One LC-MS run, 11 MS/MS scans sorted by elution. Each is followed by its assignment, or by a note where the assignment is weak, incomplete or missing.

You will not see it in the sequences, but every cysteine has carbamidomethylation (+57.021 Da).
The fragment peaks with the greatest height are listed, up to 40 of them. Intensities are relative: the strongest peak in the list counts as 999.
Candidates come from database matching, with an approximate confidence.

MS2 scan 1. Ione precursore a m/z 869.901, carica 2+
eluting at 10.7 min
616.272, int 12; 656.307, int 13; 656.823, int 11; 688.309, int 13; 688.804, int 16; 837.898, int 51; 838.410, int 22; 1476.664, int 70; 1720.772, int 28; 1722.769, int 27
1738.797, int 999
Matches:
1. YVTHDQTEAM[+15.9949]TLGTR [60%]
Peaks accounted for: 688.309 = y12²⁺, 1476.664 = y13, 616.272 = b5, 1738.797 = prec

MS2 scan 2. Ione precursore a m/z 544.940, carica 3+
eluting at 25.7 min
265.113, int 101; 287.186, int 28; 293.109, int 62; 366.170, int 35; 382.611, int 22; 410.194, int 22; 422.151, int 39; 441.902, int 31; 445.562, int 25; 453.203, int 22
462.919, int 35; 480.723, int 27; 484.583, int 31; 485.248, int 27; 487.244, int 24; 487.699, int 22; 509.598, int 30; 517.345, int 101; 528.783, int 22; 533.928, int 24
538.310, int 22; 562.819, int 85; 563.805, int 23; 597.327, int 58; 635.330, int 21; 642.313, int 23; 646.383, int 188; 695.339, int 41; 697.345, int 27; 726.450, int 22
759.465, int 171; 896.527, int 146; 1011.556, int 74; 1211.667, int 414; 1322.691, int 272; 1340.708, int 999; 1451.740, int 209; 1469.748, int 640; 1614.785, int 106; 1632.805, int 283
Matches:
1. YEESLDHLETLKR [99%]
Modified residues: none | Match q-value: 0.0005 | Cleavage: one end was not made by the enzyme
Peaks accounted for: 517.345 = y4, 646.383 = y5, 759.465 = y6, 896.527 = y7, 1011.556 = y8, 562.819 = y9²⁺, 1211.667 = y10, 1340.708 = y11, 1469.748 = y12, 293.109 = b2, 422.151 = b3, 597.327 = y10-H2O²⁺, 1322.691 = y11-H2O, 1451.740 = y12-H2O, 265.113 = a2, 1632.805 = prec, 453.203 = int SLDH

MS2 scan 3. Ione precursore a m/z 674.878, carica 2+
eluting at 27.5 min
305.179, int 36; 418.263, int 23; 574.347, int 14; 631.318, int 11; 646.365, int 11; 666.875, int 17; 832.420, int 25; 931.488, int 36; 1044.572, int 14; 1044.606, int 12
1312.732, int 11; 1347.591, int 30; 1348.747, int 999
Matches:
1. [+43.0058]-IRGLYEGVLTGK [35%]
Peaks accounted for: 305.179 = y3, 418.263 = y4, 574.347 = y6, 646.365 = b5, 832.420 = b7, 931.488 = b8, 1044.572 = b9, 1348.747 = prec

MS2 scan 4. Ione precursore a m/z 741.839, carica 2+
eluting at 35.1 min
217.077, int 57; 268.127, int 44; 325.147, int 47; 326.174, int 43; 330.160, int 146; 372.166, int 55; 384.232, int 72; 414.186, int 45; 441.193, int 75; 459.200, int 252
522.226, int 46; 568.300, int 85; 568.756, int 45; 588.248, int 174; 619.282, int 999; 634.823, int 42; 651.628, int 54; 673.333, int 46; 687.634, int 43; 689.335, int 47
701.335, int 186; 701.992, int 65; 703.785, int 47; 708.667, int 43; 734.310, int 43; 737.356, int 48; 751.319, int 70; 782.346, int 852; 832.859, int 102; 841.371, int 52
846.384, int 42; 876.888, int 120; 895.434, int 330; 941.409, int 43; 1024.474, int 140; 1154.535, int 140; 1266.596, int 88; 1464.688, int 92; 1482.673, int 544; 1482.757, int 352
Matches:
1. SELEEIYPCASGK [99%]
Modified residues: only the fixed ones | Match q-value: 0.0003 | Cleavage: one end was not made by the enzyme
Peaks accounted for: 522.226 = y5, 619.282 = y6, 782.346 = y7, 895.434 = y8, 1024.474 = y9, 1266.596 = y11, 217.077 = b2, 330.160 = b3, 459.200 = b4, 588.248 = b5, 701.335 = b6, 568.756 = y10-NH3²⁺, 689.335 = y12-H2O²⁺, 441.193 = b4-H2O, 846.384 = b7-H2O, 673.333 = a6, 1482.673 = prec

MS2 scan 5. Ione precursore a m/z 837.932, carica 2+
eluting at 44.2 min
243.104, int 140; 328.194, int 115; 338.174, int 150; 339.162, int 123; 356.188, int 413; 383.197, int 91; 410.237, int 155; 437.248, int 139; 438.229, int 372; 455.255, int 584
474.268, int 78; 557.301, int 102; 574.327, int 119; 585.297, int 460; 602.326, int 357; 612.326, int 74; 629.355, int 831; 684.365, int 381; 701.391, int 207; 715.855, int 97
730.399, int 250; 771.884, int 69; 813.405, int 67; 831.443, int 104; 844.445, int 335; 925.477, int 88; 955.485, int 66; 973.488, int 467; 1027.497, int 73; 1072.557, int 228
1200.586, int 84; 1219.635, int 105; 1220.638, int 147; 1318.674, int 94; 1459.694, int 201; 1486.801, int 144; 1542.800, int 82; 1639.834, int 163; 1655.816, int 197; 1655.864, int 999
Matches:
1. QNIVFVENTPGSLQK picked at isotope +1 [90%]
Modified residues: none
Peaks accounted for: 629.355 = y6, 730.399 = y7, 844.445 = y8, 973.488 = y9, 1072.557 = y10, 1219.635 = y11, 1318.674 = y12, 243.104 = b2, 356.188 = b3, 455.255 = b4, 602.326 = b5, 701.391 = b6, 612.326 = y6-NH3, 955.485 = y9-H2O, 338.174 = b3-H2O, 339.162 = b3-NH3, 437.248 = b4-H2O, 438.229 = b4-NH3, 585.297 = b5-NH3, 684.365 = b6-NH3, 813.405 = b7-NH3, 1027.497 = b9-H2O, 328.194 = a3, 574.327 = a5, 474.268 = int NIVF, 1220.638 = y11 isotope

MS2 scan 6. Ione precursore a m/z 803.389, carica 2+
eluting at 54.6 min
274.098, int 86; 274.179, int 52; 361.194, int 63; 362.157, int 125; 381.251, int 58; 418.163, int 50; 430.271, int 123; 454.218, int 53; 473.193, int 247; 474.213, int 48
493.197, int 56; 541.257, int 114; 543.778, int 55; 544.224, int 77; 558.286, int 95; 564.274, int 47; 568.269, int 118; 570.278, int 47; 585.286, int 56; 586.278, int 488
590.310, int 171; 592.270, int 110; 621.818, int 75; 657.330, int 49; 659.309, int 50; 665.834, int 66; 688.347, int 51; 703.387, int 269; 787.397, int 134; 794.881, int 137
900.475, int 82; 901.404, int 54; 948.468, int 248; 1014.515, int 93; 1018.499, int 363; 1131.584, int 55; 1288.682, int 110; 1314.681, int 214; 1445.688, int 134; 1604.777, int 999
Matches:
1. SGSFGGVNLEDISAPR [85%]
Modified residues: none | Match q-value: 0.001 | Cleavage: one end was not made by the enzyme
Peaks accounted for: 787.397 = y7, 900.475 = y8, 1014.515 = y9, 493.197 = b6, 592.270 = b7, 564.274 = a7, 794.881 = prec-NH3²⁺

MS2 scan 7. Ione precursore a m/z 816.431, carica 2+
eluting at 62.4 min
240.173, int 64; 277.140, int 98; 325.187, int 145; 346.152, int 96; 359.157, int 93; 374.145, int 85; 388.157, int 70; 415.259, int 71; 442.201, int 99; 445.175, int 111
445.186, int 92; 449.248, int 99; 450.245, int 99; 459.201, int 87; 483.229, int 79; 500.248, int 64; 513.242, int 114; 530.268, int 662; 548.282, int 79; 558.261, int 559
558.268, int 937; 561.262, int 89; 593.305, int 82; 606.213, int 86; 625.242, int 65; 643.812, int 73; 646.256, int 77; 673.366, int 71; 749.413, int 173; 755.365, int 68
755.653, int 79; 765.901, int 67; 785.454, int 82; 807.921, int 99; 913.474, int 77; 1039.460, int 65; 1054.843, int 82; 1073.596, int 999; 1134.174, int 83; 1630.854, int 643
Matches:
1. ALGCGVPVGAFVLNEK picked at isotope +1 [60%]
Peaks accounted for: 749.413 = y6, 1073.596 = y10, 459.201 = b5, 558.268 = b6, 1630.854 = prec, 325.187 = int PVGA

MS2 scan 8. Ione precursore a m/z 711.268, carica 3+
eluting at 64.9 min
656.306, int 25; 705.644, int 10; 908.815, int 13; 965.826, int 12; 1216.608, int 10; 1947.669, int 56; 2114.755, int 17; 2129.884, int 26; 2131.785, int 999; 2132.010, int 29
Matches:
1. AIMDNTEWCMADNGYFR, carrying a calcium ion in place of two protons (+37.947 Da) at an undetermined site [40%]
Peaks accounted for: 656.306 = y5, 908.815 = y14²⁺, 1947.669 = y15, 965.826 = y15-NH3²⁺, 2131.785 = prec

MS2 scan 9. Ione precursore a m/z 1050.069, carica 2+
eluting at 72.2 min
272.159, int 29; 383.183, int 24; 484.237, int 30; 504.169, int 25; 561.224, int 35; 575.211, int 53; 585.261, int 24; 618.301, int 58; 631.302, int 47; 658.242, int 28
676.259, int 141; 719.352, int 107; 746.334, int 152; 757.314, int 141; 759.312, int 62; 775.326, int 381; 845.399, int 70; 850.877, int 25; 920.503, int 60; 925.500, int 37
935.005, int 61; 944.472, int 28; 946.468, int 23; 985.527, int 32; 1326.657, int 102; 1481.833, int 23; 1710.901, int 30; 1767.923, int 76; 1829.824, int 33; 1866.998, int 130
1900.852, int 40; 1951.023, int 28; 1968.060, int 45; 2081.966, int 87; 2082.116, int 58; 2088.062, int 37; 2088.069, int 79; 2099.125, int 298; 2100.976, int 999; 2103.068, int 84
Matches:
1. NVVLDKPYGAPLITNDGVTI [70%]
Peaks accounted for: 618.301 = y6, 719.352 = y7, 1481.833 = b14, 1710.901 = b16, 1767.923 = b17, 1866.998 = b18, 1968.060 = b19, 935.005 = y18-NH3²⁺, 925.500 = b18-NH3²⁺, 1951.023 = b19-NH3, 2099.125 = prec

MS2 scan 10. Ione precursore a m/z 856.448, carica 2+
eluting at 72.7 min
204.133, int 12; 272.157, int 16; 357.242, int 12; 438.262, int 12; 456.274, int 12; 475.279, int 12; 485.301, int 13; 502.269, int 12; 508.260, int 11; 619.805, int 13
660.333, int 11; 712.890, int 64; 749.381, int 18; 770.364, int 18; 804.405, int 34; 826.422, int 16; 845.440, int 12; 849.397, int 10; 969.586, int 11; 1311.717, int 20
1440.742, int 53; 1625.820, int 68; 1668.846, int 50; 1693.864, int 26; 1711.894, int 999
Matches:
1. TAVIAYEPIWAIGTGK plus a sodium ion in place of a proton (+21.982 Da), site not determined [40%]
Peaks accounted for: 204.133 = y2, 475.279 = y5, 1440.742 = y13, 272.157 = b3, 456.274 = b5, 770.364 = b7, 619.805 = y11-H2O²⁺, 438.262 = b5-H2O, 849.397 = b8-H2O, 1711.894 = prec

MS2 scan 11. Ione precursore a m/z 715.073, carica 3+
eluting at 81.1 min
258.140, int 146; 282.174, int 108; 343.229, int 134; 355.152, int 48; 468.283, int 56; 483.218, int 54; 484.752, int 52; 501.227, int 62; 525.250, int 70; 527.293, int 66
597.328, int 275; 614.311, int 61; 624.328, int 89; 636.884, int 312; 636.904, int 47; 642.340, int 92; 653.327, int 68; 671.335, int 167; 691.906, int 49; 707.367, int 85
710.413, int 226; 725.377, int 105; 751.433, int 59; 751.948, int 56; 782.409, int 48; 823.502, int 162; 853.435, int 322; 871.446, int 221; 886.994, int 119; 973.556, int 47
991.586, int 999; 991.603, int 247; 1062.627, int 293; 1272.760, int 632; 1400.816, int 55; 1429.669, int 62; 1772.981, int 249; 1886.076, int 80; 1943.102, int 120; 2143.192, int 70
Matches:
1. SLGIGDVTQPLAPAIIEALHK [99%]
Modified residues: none | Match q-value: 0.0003 | Cleavage: one end was not made by the enzyme
Peaks accounted for: 468.283 = y4, 597.328 = y5, 710.413 = y6, 823.502 = y7, 991.586 = y9, 1062.627 = y10, 1272.760 = y12, 636.884 = y12²⁺, 1400.816 = y13, 751.433 = y14²⁺, 1772.981 = y17, 886.994 = y17²⁺, 1886.076 = y18, 1943.102 = y19, 258.140 = b3, 642.340 = b7, 871.446 = b9, 691.906 = y13-H2O²⁺, 624.328 = b7-H2O, 725.377 = b8-H2O, 853.435 = b9-H2O, 2143.192 = prec

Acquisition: Cleaved with trypsin.